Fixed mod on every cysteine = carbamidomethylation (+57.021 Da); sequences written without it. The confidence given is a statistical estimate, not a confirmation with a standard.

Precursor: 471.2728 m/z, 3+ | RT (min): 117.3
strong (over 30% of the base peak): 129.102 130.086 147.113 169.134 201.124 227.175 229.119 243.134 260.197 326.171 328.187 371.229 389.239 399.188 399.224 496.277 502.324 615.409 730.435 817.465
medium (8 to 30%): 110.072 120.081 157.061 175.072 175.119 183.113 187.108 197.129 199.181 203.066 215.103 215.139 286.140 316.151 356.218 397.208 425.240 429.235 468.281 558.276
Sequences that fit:
  LDVAPVSDIIEIK (prob. 0.99)
Molecular formula: C64H110N14O21
Mass error: -0.3 ppm
Bonds covered: 11 of 12
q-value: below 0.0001
Source protein: Electron transfer flavoprotein subunit alpha (etfa, A0A8C4FC33)
Observed mass: 1410.797 Da
Peak identities:
* 147.113 = y1+
* 260.197 = y2+
* 389.239 = y3+
* 502.324 = y4+
* 615.409 = y5+
* 730.435 = y6+
* 817.465 = y7+
* 229.119 = b2+
* 328.187 = b3+
* 399.224 = b4+
* 496.277 = b5+
* 129.102 = y1-H2O+
* 130.086 = y1-NH3+
* 371.229 = y3-H2O+
* 201.124 = a2+
* 468.281 = a5+
* 169.134 = PV-CO internal
* 175.072 = SD-CO internal
* 187.108 = VS internal
* 197.129 = PV internal
* 199.181 = II-CO internal
* 203.066 = SD internal
* 215.103 = DV internal
* 215.139 = IE-CO internal
* 227.175 = II internal
* 243.134 = IE internal
* 286.140 = DVA internal
* 316.151 = SDI internal
* 356.218 = IIE internal
* 399.188 = PVSD internal
* 429.235 = SDII internal

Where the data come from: Derived from Dicentrarchus labrax. Digested with trypsin. The data come from Q Exactive.